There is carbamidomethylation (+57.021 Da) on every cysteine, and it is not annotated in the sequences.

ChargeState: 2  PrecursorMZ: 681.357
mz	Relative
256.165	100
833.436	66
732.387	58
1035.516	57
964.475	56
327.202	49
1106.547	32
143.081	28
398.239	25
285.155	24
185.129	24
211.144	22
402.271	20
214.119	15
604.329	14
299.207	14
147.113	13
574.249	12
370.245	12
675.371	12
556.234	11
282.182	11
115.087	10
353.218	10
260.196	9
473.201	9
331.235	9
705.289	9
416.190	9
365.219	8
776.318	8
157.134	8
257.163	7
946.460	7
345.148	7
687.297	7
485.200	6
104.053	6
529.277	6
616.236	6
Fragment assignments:
147.113,y1
260.196,y2
331.235,y3
402.271,y4
604.329,y6
675.371,y7
732.387,y8
833.436,y9
964.475,y10
1035.516,y11
1106.547,y12
143.081,b2
256.165,b3
327.202,b4
398.239,b5
529.277,b6
946.460,y10-H2O
115.087,a2
299.207,a4
370.245,a5
157.134,internal AL-CO
185.129,internal AL
104.053,imm M
Peptide call: AALAAMTGASDAAIK
Confidence: confident, 99%
Mods: none | Intensity explained: 78% | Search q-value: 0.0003 | Neutral mass: 1360.699 Da

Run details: The study covers Vibrio anguillarum and Elsinorevirus NO16. Sample conditions: strain: NO16; material: purified virions; extract: S-Trap trypsin digestion; genome: MH730557. Digestion enzyme: trypsin. Mass spectrometer Orbitrap Exploris 240, fragmentation HCD.